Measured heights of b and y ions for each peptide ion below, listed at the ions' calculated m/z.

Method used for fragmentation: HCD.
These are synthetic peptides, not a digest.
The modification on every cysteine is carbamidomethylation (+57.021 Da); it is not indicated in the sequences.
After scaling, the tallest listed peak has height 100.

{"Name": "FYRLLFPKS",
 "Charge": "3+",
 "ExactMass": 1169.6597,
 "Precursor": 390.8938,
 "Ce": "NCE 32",
 "mz": [106.050,166.102,234.124,234.145,311.139,331.198,347.208,467.240,478.266,512.303,580.324,693.408,840.477],
 "rel_int": [7,2,3,20,2,38,1,29,10,5,19,100,6],
 "annotation": ["y1","y3(2+)","b3(2+)","y2","b2","y3","b5(2+)","b3","y4","y8(2+)","b4","b5","b6"]}

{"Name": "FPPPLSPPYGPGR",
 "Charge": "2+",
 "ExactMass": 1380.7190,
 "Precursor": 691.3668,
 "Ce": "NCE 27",
 "mz": [245.128,342.181,372.195,520.780,552.318,569.306,617.833,639.350,646.331,743.383,830.416,943.500,1040.552,1137.605],
 "rel_int": [24,4,2,6,1,100,57,2,1,14,5,3,17,90],
 "annotation": ["b2","b3","y7(2+)","y10(2+)","b5","y11(2+)","y12(2+)","b6","y6","y7","y8","y9","y10","y11"]}

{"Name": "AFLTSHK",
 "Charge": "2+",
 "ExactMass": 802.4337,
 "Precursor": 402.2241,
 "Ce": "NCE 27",
 "mz": [147.113,219.113,284.172,293.171,332.197,366.706,371.204,433.245,472.251,585.336,732.404],
 "rel_int": [5,41,12,10,3,17,13,1,48,100,10],
 "annotation": ["y1","b2","y2","y5(2+)","b3","y6(2+)","y3","b4","y4","y5","y6"]}

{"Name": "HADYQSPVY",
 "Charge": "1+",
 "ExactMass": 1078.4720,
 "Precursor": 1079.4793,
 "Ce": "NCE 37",
 "mz": [209.103,281.150,324.130,378.202,465.234,487.194,615.252,702.284,799.337,898.405],
 "rel_int": [100,5,80,9,3,36,18,8,2,1],
 "annotation": ["b2","y2","b3","y3","y4","b4","b5","b6","b7","b8"]}

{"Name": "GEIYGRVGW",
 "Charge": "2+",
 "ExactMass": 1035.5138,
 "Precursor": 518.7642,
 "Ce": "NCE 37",
 "mz": [187.071,205.097,262.119,300.155,361.187,517.288,574.310,676.341,737.373,832.431,850.457],
 "rel_int": [24,6,5,4,2,2,52,3,100,2,25],
 "annotation": ["b2","y1","y2","b3","y3","y4","y5","b6","y6","b8","y7"]}

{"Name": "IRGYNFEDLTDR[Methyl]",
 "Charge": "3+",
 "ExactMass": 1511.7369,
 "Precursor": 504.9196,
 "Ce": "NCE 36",
 "mz": [189.135,270.192,302.664,304.162,376.198,405.209,490.277,518.293,604.320,633.320,751.389,762.363,880.431,909.431,995.458],
 "rel_int": [50,8,3,18,3,59,16,44,100,95,33,26,3,2,26],
 "annotation": ["y1","b2","b5(2+)","y2","b6(2+)","y3","b4","y4","b5","y5","b6","y6","b7","y7","b8"]}